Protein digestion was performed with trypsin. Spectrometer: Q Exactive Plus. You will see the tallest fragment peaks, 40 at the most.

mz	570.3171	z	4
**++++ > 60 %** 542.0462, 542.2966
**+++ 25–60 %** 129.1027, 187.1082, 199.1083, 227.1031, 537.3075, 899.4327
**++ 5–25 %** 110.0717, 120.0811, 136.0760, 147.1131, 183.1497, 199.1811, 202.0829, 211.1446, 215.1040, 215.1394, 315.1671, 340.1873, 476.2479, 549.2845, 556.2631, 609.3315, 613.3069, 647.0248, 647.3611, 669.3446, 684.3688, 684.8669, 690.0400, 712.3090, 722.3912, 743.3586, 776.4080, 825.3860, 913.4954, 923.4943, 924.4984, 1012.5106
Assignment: LPEITDLKDKLISAQHNQSK (very high)
Molecular formula: C99H168N28O33 | Observed mass: 2277.239 Da | Order taken from the database: T5-D6, L7-K8, D9-L11, S13-Q15, N17-S19
Peak labels: 110.0717 (immonium H); 129.1027 (y1-H2O); 147.1131 (y1); 183.1497 (a2); 211.1446 (b2); 340.1873 (b3); 476.2479 (y4); 537.3075 (y14^3+); 542.0462 (y19^4+); 542.2966 (y19^4+ 13C); 556.2631 (internal PEITD); 609.3315 (y16^3+); 613.3069 (y5); 647.0248 (y17^3+); 647.3611 (y17^3+ 13C); 669.3446 (b6); 684.8669 (y12^2+); 690.0400 (y18^3+); 722.3912 (y19^3+); 899.4327 (y8); 913.4954 (y16^2+); 1012.5106 (y9)